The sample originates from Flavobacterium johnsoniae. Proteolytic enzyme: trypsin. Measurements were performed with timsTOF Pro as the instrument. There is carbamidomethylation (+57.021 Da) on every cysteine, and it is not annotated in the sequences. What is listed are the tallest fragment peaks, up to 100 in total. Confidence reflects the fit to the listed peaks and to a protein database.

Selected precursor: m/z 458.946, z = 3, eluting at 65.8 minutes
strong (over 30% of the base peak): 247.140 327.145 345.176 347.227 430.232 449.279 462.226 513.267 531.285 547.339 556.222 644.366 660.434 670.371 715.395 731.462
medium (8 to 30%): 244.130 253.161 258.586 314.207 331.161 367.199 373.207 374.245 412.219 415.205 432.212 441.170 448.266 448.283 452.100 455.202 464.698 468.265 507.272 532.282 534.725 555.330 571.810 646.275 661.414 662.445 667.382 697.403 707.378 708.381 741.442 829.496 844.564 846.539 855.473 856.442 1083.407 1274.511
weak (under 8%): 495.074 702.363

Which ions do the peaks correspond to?
* 715.395 = b7
* 660.434 = y6
* 547.339 = y5
* 731.462 = y7
* 513.267 = b5-H2O
* 430.232 = b4
* 531.285 = b5
* 347.227 = y3
* 644.366 = b6
* 448.283 = y4
* 244.130 = b2
* 314.207 = int. VTL
* 412.219 = b4-H2O
* 844.564 = y8
* 331.161 = b3

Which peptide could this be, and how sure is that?
KDSVTLALVTSLK - 0.99